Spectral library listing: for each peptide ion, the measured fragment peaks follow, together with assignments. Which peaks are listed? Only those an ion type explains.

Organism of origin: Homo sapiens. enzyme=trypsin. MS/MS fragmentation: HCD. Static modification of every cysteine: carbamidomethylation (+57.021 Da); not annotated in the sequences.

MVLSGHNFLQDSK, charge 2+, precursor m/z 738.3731
120.081 ... 62 imm. F
129.103 ... 402 y1-18
130.087 ... 76 y1-17
147.113 ... 177 y1
173.129 ... 97 internal-LS-28
201.125 ... 56 internal-LS
203.122 ... 927 a2
216.134 ... 125 y2-18
231.117 ... 935 b2
234.146 ... 1000 y2
344.202 ... 84 b3
349.174 ... 364 y3
460.211 ... 86 y4-17
477.230 ... 139 y4
851.426 ... 326 y7
886.410 ... 95 b8
988.494 ... 138 y8
999.509 ... 138 b9
1045.510 ... 407 y9
1132.544 ... 335 y10
1242.604 ... 412 b11
1245.634 ... 350 y11
How sure: 0.99

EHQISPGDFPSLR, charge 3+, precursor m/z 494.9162
110.072 ... 205 imm. H
120.081 ... 946 imm. F
157.097 ... 27 internal-SP-28
158.092 ... 22 y1-17
175.119 ... 170 y1
185.092 ... 22 internal-SP
201.122 ... 45 internal-IS
236.648 ... 294 y4(2+)
242.149 ... 32 internal-QI
249.098 ... 78 b2-18
267.108 ... 176 b2
270.108 ... 216 internal-PGD
289.140 ... 61 b5-18(2+)
310.179 ... 27 y5(2+)
357.139 ... 26 internal-SPGD
375.235 ... 151 y3
377.156 ... 135 b3-18
395.165 ... 250 b3
444.733 ... 112 y8(2+)
455.263 ... 32 y4-17
472.288 ... 1000 y4
490.243 ... 72 b4-18
508.250 ... 132 b4
577.275 ... 188 b5-18
595.284 ... 185 b5
619.356 ... 249 y5
734.378 ... 100 y6
791.403 ... 149 y7
864.385 ... 114 b8
How sure: 0.90

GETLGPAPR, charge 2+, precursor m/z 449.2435
159.077 ... 95 a2
175.119 ... 18 y1
187.072 ... 170 b2
187.145 ... 131 internal-TL-28
197.130 ... 20 internal-TL-18
215.140 ... 89 internal-TL
255.147 ... 21 y2-17
270.110 ... 197 b3-18
272.173 ... 69 y2
288.120 ... 214 b3
383.195 ... 82 b4-18
412.224 ... 14 y8-17(2+)
440.214 ... 46 b5-18
440.265 ... 539 y4
458.227 ... 15 b5
480.259 ... 14 y5-17
497.286 ... 1000 y5
610.370 ... 199 y6
711.416 ... 141 y7
How sure: 0.99

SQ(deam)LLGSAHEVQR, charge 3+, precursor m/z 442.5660
145.061 ... 84 internal-GS
175.119 ... 391 y1
189.087 ... 995 a2
217.082 ... 1000 b2
330.168 ... 89 b3
334.677 ... 440 y5(2+)
413.713 ... 201 y7(2+)
433.219 ... 108 y8-18(2+)
498.766 ... 881 y9(2+)
531.290 ... 637 y4
555.305 ... 639 y10(2+)
668.346 ... 470 y5
739.387 ... 174 y6
826.405 ... 128 y7
883.436 ... 870 y8
How sure: 0.99